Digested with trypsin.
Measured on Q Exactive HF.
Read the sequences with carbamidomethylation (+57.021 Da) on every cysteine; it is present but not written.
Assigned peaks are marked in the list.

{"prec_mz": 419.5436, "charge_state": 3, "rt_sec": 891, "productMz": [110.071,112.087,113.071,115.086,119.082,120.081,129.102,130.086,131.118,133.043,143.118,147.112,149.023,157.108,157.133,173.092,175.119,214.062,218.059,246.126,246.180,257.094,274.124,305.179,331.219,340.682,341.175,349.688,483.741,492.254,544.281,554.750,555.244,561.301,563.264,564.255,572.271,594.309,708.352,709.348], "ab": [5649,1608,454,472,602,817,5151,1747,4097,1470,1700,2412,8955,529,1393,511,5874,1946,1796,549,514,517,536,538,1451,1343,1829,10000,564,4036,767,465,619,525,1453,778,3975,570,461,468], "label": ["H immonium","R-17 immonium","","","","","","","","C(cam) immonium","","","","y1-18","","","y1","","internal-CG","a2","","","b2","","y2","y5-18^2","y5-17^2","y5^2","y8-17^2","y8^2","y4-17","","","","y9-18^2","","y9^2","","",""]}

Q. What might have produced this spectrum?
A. LCGIDHTERR 99%